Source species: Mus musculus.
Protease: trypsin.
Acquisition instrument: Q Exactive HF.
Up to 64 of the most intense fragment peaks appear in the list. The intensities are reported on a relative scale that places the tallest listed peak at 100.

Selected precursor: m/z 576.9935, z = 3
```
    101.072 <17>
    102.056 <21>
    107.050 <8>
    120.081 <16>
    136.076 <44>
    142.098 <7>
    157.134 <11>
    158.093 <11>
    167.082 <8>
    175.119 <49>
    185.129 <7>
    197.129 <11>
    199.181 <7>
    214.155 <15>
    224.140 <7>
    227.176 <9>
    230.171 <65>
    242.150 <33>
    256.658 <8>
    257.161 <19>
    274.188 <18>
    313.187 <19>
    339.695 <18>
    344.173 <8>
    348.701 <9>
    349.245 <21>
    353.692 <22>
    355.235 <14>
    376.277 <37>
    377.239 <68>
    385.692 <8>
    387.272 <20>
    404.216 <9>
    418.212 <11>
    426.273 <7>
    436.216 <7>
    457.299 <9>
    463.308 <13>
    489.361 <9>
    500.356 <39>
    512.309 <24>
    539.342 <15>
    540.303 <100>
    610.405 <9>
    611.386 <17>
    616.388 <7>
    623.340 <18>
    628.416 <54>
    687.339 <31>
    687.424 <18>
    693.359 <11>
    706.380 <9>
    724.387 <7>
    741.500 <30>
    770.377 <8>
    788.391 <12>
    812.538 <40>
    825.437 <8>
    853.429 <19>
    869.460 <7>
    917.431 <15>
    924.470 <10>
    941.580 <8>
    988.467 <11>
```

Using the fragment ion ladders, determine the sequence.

The neutral mass is 1727.959 Da for the 3+ precursor at m/z 576.9935.

The y series goes from the C-terminus, and its starting value is water plus a proton (19.018):
y1 175.119: +156.101 = R
y2 274.188: +99.069 = V
y3 387.272: +113.084 = L/I
y4 500.356: +113.084 = L/I
y5 628.416: +128.060 = Q
y6 741.500: +113.084 = L/I
y7 812.538: +71.038 = A
y8 941.580: +129.042 = E
From the last y ion to the whole peptide (MH+): 787.39 = an unread stretch

b ions: N-terminus first, starting mass one proton (1.007):
b1 377.239: +376.232 = F with the terminal +229.16
b2 540.303: +163.064 = Y
b3 687.339: +147.036 = M(+15.99)
b4 788.391: +101.052 = T
b5 917.431: +129.040 = E
b6 988.467: +71.036 = A

Match = (+229.16)-FYM(+15.99)TEAIQLIVR, mass (calc.) = 1727.948 Da. The masses do not tell L from I, so that choice is not read from the ladders.

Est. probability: 0.99
Peak identities:
101.07: immonium Q
102.06: immonium E
120.08: immonium F
136.08: immonium Y
157.13: AI-CO internal
158.09: y1-NH3+
175.12: y1+
185.13: AI internal
199.18: LI-CO internal
214.16: IQ-CO internal
227.18: LI internal
230.17: cleaved tag
242.15: IQ internal
257.16: y2-NH3+
274.19: y2+
313.19: AIQ internal
349.25: a1+
355.24: IQL internal
377.24: b1+
387.27: y3+
426.27: AIQL internal
500.36: y4+
512.31: a2+
540.30: b2+
611.39: y5-NH3+
623.34: b3-CH4SO+
628.42: y5+
687.34: b3+
724.39: b4-CH4SO+
741.50: y6+
770.38: b4-H2O+
788.39: b4+
812.54: y7+
853.43: b5-CH4SO+
917.43: b5+
924.47: b6-CH4SO+
941.58: y8+
988.47: b6+